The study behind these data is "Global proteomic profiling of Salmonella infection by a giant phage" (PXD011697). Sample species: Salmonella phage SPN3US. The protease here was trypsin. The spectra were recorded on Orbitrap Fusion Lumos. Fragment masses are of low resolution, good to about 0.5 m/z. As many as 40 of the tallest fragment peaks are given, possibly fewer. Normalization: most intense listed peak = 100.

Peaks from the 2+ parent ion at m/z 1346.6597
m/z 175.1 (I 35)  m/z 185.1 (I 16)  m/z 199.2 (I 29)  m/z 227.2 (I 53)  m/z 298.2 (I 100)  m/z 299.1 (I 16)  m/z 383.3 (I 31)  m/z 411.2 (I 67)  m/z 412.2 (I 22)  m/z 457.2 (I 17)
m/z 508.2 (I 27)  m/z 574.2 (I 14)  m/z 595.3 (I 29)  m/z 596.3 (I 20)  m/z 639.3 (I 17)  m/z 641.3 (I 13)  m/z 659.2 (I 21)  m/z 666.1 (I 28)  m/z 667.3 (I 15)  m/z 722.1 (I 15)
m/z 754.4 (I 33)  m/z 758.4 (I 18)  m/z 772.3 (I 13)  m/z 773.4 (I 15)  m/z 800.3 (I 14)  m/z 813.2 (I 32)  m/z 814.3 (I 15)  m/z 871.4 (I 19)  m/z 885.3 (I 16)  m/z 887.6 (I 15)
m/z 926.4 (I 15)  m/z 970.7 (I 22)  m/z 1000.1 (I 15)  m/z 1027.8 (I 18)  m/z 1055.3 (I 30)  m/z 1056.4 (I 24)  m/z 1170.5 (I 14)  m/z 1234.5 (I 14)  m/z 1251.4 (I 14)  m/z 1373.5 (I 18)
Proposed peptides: {"ILALIDDMVEHASNDELFASGYLR": 0.90}
Monoisotopic mass: 2691.3214 Da
Precursor error: -6.2 ppm
Bond coverage: 14 of 23
Residues the ladder does not order: I5-D6, V9-N14, G21-L23
Annotation: y1 = 175.1, a2 = 199.2, b2 = 227.2, b3 = 298.2, b4 = 411.2, b4 13C = 412.2, y4 = 508.2, y5 = 595.3, b6 = 639.3, y6 = 666.1, y6 13C = 667.3, b7 = 754.4, y7 = 813.2, y7 13C = 814.3, b8 = 885.3, y8 = 926.4, y9 = 1055.3, y9 13C = 1056.4, y10 = 1170.5